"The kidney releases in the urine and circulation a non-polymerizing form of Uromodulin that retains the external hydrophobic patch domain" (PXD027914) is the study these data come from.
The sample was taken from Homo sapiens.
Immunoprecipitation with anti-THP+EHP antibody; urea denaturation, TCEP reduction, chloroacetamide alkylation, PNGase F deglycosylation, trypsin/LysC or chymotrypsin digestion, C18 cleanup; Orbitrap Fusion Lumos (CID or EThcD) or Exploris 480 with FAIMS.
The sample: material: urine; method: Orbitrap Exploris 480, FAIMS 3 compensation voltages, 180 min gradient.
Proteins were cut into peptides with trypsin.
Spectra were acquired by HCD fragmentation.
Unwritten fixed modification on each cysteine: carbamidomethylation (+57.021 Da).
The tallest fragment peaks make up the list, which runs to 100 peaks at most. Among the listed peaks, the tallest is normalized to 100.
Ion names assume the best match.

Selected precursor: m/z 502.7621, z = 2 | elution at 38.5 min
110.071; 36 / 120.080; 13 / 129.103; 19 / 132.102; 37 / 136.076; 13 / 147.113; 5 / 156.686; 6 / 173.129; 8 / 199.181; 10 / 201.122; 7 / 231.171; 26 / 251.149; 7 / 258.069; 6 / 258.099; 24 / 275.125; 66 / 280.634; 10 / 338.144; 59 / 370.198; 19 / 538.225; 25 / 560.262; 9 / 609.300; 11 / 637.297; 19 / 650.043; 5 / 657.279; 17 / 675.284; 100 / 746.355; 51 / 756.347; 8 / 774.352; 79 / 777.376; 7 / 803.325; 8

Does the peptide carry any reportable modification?
Modifications to report: none.

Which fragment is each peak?
132.102 y1+ +L | 231.171 y2+ +V | 275.125 b2+ +HH | 560.262 b5+ +LGD | 280.634 b5++ | 675.284 b6+ +D | 338.144 b6++ | 774.352 b7+ +V | 370.198 b3-H2O+ | 657.279 b6-H2O+ | 756.347 b7-H2O+ | 746.355 a7+ | 251.149 internal HL | 110.071 immonium H

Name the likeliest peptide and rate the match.
HHLGDDVVL, near certain, 99%

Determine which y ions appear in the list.
y1 and y2.

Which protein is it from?
Beta-galactosidase (GLB1, P16278), residues 209 to 217.